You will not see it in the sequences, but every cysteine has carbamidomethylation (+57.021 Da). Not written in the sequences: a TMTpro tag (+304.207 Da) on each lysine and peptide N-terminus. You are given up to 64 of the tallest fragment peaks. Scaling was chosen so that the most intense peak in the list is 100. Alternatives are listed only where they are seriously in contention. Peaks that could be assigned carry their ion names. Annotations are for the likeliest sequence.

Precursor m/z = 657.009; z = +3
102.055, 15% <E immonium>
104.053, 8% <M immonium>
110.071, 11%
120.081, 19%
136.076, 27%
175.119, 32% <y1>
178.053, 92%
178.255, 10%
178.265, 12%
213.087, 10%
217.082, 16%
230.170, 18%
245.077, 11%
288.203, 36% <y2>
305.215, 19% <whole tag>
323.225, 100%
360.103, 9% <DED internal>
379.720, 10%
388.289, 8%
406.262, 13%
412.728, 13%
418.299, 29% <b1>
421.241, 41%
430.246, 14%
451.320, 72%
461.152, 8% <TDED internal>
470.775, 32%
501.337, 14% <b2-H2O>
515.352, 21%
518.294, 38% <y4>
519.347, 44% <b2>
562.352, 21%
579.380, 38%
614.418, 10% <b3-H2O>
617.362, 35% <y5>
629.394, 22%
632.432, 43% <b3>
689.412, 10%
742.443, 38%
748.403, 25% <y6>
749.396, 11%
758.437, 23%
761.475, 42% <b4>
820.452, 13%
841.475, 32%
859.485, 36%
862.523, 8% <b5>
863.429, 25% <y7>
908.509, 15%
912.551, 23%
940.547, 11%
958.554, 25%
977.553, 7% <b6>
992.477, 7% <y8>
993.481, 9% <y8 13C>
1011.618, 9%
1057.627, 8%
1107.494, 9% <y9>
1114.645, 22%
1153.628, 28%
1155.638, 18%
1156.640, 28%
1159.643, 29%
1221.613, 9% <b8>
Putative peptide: ITLETDEDMVTEIR, probability 0.99
Modified residues: only the fixed ones
Formula: C77[13C]7H142N18[15N]2O31S
Cleavages seen: 12 of 13
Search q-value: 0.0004
Measured neutral mass: 1968.005 Da

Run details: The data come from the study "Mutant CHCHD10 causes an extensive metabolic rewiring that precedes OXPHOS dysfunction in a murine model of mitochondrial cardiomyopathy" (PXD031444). Sample organism: Mus musculus. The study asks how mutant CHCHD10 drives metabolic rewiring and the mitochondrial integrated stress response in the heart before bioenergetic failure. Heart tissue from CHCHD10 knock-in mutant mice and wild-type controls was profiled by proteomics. Conditions of this sample: material: heart. The peptides come from proteins digested with trypsin. Instrument and fragmentation method: Orbitrap Fusion Lumos, HCD.